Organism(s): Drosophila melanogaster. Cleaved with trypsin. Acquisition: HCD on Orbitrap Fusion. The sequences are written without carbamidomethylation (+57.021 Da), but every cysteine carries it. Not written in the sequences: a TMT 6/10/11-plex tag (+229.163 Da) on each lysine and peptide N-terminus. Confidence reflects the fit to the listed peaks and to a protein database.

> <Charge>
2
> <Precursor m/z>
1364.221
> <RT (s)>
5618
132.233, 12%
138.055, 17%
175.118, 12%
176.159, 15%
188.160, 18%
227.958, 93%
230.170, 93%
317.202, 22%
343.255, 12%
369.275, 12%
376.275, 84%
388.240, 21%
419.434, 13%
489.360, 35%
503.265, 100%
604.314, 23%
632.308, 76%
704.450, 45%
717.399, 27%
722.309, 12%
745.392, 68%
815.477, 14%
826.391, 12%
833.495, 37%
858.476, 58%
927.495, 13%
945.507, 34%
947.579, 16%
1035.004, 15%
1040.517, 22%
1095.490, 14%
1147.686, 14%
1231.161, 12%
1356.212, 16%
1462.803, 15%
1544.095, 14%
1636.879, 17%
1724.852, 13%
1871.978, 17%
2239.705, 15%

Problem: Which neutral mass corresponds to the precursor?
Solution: The calculation (m/z − 1.00728) × 2 returns 2726.427 Da.

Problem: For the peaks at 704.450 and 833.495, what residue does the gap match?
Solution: Here the gap is 129.045, a match for glutamate (E) with its residue mass of 129.043.

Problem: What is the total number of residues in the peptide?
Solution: 21 residues.

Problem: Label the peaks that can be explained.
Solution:
- y1, 376.275
- y2, 489.360
- y4, 704.450
- y5, 833.495
- b1, 317.202
- b2, 388.240
- b3, 503.265
- b4, 632.308
- b5, 745.392
- b6, 858.476
- b7, 945.507
- y5-H2O, 815.477
- b7-H2O, 927.495
- a4, 604.314
- a5, 717.399
- intact tag, 230.170

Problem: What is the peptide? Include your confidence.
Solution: SADELLSFSSGEESLLESQIK (confidence 99%)

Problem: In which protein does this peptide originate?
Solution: T-complex protein 1 subunit theta (CCT8, Q7K3J0), residues 261 to 281.

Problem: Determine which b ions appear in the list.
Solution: b1, b2, b3, b4, b5, b6 and b7.

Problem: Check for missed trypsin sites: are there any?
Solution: Missed cleavages: none.

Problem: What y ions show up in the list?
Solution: y1, y2, y4 and y5.